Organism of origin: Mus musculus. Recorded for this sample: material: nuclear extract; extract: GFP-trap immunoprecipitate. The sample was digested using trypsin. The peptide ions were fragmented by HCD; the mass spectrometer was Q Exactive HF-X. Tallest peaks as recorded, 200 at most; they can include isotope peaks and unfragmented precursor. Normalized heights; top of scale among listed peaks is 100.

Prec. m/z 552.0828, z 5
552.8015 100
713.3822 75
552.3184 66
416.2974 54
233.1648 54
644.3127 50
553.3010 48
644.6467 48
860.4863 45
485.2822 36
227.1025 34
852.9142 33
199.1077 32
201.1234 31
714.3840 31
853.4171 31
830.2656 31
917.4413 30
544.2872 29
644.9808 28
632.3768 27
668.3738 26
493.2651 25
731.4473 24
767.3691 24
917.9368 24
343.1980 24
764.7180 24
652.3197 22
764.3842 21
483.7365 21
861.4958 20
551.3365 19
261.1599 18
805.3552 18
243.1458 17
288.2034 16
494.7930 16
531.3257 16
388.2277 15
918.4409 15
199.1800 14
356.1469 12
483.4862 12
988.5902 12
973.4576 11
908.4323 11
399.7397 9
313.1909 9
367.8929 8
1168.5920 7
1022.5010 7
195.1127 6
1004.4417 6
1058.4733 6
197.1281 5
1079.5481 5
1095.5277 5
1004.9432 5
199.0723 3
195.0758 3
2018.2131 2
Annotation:
b6	713.3822
y3	416.2974
y16^3	644.3127
y16^3 13C	644.6467
y7	860.4863
int(PE)	227.1025
y14^2	852.9142
int(PE-CO)	199.1077
int(VT)	201.1234
b6 13C	714.3840
y14^2 13C	853.4171
y15^2	917.4413
y16^3 13C2	644.9808
y5	632.3768
y6	731.4473
y15^2 13C	917.9368
b3	343.1980
y7 13C	861.4958
y8^2	494.7930
y4	531.3257
y15^2 13C2	918.4409
int(PEE)	356.1469
y8	988.5902
y15-H2O^2	908.4323
y9^3	367.8929
y17^2	1022.5010
Assignment: VDKEQLLPEEEDDDLKEVTDLRK, confident
Mods: none; Molecular formula: C117H194N30O46; Theoretical neutral mass: 2755.3763 Da; Intensity explained: 50%; Cleavages seen: 12 of 22; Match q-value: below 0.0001; From protein: Leucine-rich repeat and calponin homology domain-containing protein 2 (Lrch2, Q3UMG5); Taxon: Mus musculus; Measured neutral mass: 2755.378 Da